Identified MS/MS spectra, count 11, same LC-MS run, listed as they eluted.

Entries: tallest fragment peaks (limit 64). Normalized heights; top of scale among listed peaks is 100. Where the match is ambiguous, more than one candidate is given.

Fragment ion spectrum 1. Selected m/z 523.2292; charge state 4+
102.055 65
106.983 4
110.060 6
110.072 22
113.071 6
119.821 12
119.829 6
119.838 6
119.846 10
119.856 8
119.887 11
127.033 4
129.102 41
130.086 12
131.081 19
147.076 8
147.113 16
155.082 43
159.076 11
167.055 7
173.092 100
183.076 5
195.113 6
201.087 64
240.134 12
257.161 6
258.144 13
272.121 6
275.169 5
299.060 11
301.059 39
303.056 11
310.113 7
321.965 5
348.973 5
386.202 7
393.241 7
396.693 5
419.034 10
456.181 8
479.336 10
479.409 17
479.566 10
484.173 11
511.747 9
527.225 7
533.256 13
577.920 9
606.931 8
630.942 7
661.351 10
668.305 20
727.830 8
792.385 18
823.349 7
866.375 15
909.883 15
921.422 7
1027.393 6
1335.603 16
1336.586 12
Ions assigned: 173.09 [a2], 102.06 [Imm-E], 201.09 [b2], 129.10 [y1-H2O], 110.07 [Imm-H], 668.31 [y11++], 131.08 [internal AS-CO], 792.39 [y6], 147.11 [y1], 1335.60 [y11], 866.38 [y15++], 909.88 [y16++], 258.14 [y2-NH3], 533.26 [y4], 130.09 [y1-NH3], 159.08 [internal AS], 661.35 [y5], 511.75 [y8++], 577.92 [y15+++], 606.93 [y16+++], 727.83 [y12-H2O++], 921.42 [y7], 386.20 [y3-H2O], 310.11 [internal GDH], 257.16 [y2-H2O], 272.12 [b3], 275.17 [y2], 183.08 [b2-H2O], 396.69 [y6++]
Assignment: AEASSGDHPTDTEMKEEQK, confident, 99%
Modifications: none; Intensity explained: 63%; Bond coverage: 11 of 18; Neutral mass: 2088.888 Da

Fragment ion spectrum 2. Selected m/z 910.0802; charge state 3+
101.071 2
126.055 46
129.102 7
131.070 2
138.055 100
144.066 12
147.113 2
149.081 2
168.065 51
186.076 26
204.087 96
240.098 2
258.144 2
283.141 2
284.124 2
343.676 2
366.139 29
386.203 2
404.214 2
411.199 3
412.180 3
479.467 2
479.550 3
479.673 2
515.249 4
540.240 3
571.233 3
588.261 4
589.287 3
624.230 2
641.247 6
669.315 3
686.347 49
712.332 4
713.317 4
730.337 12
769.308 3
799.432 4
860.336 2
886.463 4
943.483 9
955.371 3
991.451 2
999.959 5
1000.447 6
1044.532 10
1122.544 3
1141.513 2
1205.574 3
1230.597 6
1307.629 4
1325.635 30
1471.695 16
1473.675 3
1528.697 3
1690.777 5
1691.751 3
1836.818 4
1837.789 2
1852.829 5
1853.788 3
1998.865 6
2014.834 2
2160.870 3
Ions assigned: 686.35 [y6], 730.34 [b7], 1044.53 [y10], 943.48 [y9], 129.10 [y1-H2O], 1230.60 [y12], 999.96 [y19++], 886.46 [y8], 799.43 [y7], 515.25 [b5], 713.32 [b7-NH3], 712.33 [b7-H2O], 540.24 [internal PGQQE], 411.20 [internal PGQQ], 412.18 [internal QPGE], 1473.68 [y14], 669.32 [y6-NH3], 101.07 [Imm-Q], 343.68 [y6++], 284.12 [internal PGE], 386.20 [y3-H2O], 404.21 [y3], 258.14 [y2-H2O], 147.11 [y1], 1141.51 [b11], 283.14 [internal QPG]
Assignment: AAKEDSQPGEQNDQGETGSLPGQQEK, confident, 99%
Modifications: none; Intensity explained: 23%; Bond coverage: 12 of 25; Neutral mass: 2727.219 Da

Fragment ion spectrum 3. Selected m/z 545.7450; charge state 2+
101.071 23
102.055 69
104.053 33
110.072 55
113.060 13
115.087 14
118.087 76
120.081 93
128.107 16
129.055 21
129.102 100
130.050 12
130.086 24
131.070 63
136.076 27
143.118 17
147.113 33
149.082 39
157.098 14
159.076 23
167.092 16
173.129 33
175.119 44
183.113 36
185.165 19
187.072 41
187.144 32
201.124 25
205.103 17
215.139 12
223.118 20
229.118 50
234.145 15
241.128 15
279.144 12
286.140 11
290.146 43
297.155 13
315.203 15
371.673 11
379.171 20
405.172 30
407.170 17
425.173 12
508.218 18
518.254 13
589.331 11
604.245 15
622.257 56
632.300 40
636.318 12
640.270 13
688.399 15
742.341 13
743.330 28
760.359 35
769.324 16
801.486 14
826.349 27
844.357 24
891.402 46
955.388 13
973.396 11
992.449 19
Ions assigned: 120.08 [Imm-F], 118.09 [y1], 102.06 [a1], 622.26 [b6-H2O], 110.07 [Imm-H], 229.12 [y2-H2O], 826.35 [b8-H2O], 844.36 [b8], 508.22 [b5-H2O], 407.17 [b4-H2O], 769.32 [b7-H2O], 640.27 [b6], 955.39 [b9-H2O], 425.17 [b4], 973.40 [b9], 286.14 [y3-H2O]
Assignment: ETGHTNFGEV, probable, 90%
Modifications: none; Intensity explained: 32%; Bond coverage: 4 of 9; Neutral mass: 1089.475 Da

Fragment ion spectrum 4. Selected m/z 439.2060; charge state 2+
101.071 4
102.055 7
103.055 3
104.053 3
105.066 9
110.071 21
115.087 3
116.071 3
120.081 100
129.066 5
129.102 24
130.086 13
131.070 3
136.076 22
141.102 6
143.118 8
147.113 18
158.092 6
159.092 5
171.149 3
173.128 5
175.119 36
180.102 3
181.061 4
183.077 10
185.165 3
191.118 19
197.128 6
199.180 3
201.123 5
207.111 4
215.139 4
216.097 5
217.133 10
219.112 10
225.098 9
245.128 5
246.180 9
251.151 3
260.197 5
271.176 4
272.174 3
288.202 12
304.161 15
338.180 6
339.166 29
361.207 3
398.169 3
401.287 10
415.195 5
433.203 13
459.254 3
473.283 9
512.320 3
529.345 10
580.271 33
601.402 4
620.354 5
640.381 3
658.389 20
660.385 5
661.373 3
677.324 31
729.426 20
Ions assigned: 120.08 [Imm-F], 175.12 [y1], 580.27 [y4], 677.32 [y5], 339.17 [y5++], 304.16 [y2], 433.20 [y3], 217.13 [internal PF-CO], 183.08 [b2-H2O], 102.06 [a1], 158.09 [y1-NH3], 245.13 [internal PF], 415.20 [y3-H2O]
Assignment: [+42.0106]-SAPFEER, confident, 99%
Modifications: acetylation on the N-terminus; Intensity explained: 44%; Bond coverage: 5 of 6; Neutral mass: 876.397 Da

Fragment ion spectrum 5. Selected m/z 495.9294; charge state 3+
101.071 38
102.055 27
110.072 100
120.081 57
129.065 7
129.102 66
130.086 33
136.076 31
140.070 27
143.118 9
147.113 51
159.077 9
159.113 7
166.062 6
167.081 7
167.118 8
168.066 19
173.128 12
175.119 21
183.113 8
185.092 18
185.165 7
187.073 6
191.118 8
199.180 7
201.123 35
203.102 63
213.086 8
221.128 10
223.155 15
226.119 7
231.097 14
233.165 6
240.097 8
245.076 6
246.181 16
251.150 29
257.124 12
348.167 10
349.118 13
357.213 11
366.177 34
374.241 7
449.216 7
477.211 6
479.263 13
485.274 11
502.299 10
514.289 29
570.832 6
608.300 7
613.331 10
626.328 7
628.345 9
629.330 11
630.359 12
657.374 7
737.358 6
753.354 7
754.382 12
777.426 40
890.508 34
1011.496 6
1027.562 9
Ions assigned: 110.07 [Imm-H], 129.10 [y1-H2O], 203.10 [a2], 120.08 [Imm-F], 147.11 [y1], 777.43 [y6], 101.07 [Imm-Q], 366.18 [internal DIH], 890.51 [y7], 130.09 [y1-NH3], 514.29 [y8++], 251.15 [internal IH], 102.06 [Imm-E], 246.18 [y2], 223.16 [internal IH-CO], 231.10 [b2], 479.26 [internal DIHL], 630.36 [y5], 257.12 [internal QQ], 357.21 [y3-NH3], 485.27 [y4-NH3], 613.33 [y5-NH3], 502.30 [y4], 1027.56 [y8], 628.35 [y10++], 213.09 [b2-H2O], 374.24 [y3], 245.08 [internal ED], 570.83 [y9++]
Assignment: TEDIHLFQQQVK, confident, 99%
Modifications: none; Intensity explained: 67%; Bond coverage: 10 of 11; Neutral mass: 1484.766 Da

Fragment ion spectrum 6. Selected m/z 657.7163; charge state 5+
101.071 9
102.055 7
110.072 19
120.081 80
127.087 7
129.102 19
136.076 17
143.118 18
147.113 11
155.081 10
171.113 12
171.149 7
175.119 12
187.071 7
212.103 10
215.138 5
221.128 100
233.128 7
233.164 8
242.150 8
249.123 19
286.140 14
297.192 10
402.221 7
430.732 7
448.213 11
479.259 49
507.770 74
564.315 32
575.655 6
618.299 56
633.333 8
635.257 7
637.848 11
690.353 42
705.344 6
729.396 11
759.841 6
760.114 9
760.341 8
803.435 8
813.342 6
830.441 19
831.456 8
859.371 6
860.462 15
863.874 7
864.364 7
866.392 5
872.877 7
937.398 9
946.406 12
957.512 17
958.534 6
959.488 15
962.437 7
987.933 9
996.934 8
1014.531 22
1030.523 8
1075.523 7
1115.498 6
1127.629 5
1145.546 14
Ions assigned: 221.13 [a2], 120.08 [Imm-F], 507.77 [y11++], 479.26 [y10++], 690.35 [y7], 564.32 [y12++], 1014.53 [y11], 110.07 [Imm-H], 249.12 [b2], 143.12 [internal LG-CO], 957.51 [y10], 860.46 [y9], 171.11 [internal LG], 175.12 [y1], 946.41 [b18-H2O++], 637.85 [y13++], 448.21 [y4], 155.08 [internal GP], 212.10 [internal GPG], 633.33 [y6], 996.93 [b19-H2O++], 803.44 [y8], 127.09 [internal GP-CO], 187.07 [internal EG], 102.06 [Imm-E], 402.22 [y8++], 430.73 [y9++], 859.37 [b16-H2O++], 1127.63 [y12]
Assignment: TFSEGTHFTESHSSLSSSTFLGPGLGGKSGER, probable, 90%
Modifications: none; Intensity explained: 63%; Bond coverage: 11 of 31; Neutral mass: 3283.545 Da

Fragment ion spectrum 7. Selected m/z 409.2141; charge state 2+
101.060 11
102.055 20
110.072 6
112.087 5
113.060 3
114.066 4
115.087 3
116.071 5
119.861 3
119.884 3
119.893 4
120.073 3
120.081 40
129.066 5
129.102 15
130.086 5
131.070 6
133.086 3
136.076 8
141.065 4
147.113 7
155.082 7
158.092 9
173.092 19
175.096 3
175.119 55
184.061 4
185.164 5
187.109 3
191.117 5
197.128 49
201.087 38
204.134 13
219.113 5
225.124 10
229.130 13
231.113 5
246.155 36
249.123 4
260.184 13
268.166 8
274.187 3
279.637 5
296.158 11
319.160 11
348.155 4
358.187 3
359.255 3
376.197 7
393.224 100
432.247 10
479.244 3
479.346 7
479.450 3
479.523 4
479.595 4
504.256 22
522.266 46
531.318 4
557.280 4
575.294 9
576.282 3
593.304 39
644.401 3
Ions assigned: 393.22 [y3], 175.12 [y1], 197.13 [a2], 522.27 [y4], 120.08 [Imm-F], 593.30 [y5], 201.09 [internal AE], 246.16 [y2], 504.26 [y4-H2O], 102.06 [Imm-E], 173.09 [internal AE-CO], 229.13 [y2-NH3], 296.16 [b3], 225.12 [b2], 158.09 [y1-NH3], 575.29 [y5-H2O], 268.17 [a3], 376.20 [y3-NH3], 219.11 [internal FA], 112.09 [Imm-R-NH3], 191.12 [internal FA-CO], 348.16 [internal AEF], 576.28 [y5-NH3]
Assignment: [-17.0265]-QLAEFAR, confident, 99%
Modifications: cyclisation to pyroglutamate on the N-terminus; Intensity explained: 71%; Bond coverage: 5 of 6; Neutral mass: 816.414 Da

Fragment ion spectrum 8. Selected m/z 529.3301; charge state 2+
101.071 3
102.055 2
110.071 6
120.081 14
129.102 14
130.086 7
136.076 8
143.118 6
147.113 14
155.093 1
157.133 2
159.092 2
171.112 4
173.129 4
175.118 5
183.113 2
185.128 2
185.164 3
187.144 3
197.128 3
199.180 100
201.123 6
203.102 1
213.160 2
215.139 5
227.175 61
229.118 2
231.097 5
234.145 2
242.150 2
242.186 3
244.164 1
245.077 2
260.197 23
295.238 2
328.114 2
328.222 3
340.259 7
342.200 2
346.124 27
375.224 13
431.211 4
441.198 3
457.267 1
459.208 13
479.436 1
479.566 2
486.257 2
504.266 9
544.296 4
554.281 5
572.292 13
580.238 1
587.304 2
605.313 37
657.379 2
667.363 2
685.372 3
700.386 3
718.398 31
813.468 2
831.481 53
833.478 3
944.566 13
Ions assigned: 199.18 [a2], 227.18 [b2], 831.48 [y7], 605.31 [y5], 718.40 [y6], 346.12 [internal TED], 260.20 [y2], 129.10 [y1-H2O], 147.11 [y1], 459.21 [internal ITED], 944.57 [y8], 375.22 [y3], 504.27 [y4], 340.26 [b3], 130.09 [y1-NH3], 201.12 [internal DL-CO], 231.10 [internal TE], 215.14 [internal IT], 328.22 [internal LIT], 197.13 [internal IT-H2O], 700.39 [y6-H2O], 187.14 [internal IT-CO], 242.19 [y2-H2O], 245.08 [internal ED], 813.47 [y7-H2O], 229.12 [internal DL], 486.26 [y4-H2O], 102.06 [Imm-E], 587.30 [y5-H2O], 328.11 [internal TED-H2O], 203.10 [internal TE-CO], 457.27 [internal LITE]
Assignment: ILLITEDLK, confident, 99%
Modifications: none; Intensity explained: 80%; Bond coverage: 8 of 8; Neutral mass: 1056.646 Da

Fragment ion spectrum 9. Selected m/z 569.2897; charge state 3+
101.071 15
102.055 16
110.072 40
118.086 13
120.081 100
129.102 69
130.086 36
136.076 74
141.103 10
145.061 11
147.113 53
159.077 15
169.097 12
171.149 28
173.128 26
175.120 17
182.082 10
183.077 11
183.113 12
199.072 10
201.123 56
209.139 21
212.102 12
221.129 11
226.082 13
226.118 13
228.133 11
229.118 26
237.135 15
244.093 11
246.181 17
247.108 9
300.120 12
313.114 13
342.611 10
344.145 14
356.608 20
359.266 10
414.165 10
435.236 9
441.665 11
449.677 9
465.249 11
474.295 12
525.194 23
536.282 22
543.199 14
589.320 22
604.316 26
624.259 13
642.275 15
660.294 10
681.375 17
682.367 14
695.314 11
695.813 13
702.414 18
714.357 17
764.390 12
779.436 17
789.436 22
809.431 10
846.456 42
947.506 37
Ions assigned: 129.10 [y1-H2O], 147.11 [y1], 846.46 [y8], 947.51 [y9], 130.09 [y1-NH3], 589.32 [y5], 789.44 [y7], 246.18 [y2], 102.06 [a1], 642.28 [b6-H2O], 344.15 [internal LDD], 226.08 [b2-H2O], 313.11 [b3-H2O], 474.30 [y4], 465.25 [y9-H2O++], 244.09 [b2], 359.27 [y3]
Assignment: ENSETVVTGSLDDLVK, confident, 99%
Modifications: none; Intensity explained: 32%; Bond coverage: 9 of 15; Neutral mass: 1704.847 Da

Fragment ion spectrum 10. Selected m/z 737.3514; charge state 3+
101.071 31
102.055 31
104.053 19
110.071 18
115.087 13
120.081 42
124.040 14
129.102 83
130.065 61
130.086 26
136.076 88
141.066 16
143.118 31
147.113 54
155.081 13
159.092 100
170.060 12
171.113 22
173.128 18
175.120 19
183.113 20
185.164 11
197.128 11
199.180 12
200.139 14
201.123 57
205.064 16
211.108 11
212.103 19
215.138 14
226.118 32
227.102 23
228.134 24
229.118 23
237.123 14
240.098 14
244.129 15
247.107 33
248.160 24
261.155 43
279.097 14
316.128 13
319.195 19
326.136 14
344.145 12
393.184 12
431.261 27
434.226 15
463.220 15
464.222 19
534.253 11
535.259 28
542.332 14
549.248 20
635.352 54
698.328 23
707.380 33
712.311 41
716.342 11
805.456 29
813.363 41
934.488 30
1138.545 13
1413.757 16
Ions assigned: 129.10 [y1-H2O], 147.11 [y1], 635.35 [y6], 261.16 [y2], 120.08 [Imm-F], 226.12 [internal GPA], 102.06 [Imm-E], 143.12 [a2], 805.46 [y8], 431.26 [y4], 130.09 [y1-NH3], 228.13 [b3], 698.33 [b8-H2O], 171.11 [b2], 104.05 [Imm-M], 244.13 [y2-NH3], 200.14 [a3], 1138.55 [y11], 716.34 [b8]
Assignment: GIGM[+15.9949]GNIGPAGMGM[+15.9949]EGIGFGINK, probable, 85%
Modifications: oxidation on M4 and oxidation on M14; Intensity explained: 36%; Bond coverage: 9 of 22; Neutral mass: 2209.032 Da

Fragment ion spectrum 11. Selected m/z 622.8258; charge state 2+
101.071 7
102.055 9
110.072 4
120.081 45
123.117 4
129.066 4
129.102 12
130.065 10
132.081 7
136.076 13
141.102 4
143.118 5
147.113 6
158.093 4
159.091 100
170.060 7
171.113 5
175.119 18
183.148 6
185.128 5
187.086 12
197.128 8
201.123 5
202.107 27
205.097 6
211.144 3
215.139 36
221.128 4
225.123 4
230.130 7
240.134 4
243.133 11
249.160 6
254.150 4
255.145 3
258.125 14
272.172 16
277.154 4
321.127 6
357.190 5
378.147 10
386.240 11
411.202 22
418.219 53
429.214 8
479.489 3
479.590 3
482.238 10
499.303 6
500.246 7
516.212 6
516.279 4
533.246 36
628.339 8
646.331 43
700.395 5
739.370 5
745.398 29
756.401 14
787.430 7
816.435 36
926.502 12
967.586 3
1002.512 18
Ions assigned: 159.09 [Imm-W], 418.22 [y3], 175.12 [y1], 756.40 [b7], 787.43 [y7], 739.37 [b7-NH3], 158.09 [y1-NH3]
Assignment: [+42.0106]-MRGAARAAWGR, probable, 90%
Modifications: acetylation on the N-terminus; Intensity explained: 24%; Bond coverage: 4 of 10; Neutral mass: 1243.637 Da

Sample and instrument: The biological material was derived from Homo sapiens. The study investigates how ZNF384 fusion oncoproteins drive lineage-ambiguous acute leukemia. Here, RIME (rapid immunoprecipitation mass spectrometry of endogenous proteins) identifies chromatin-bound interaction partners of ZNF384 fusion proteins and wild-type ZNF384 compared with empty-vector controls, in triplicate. Digestion enzyme: trypsin. Instrument = Q Exactive; fragmentation = HCD.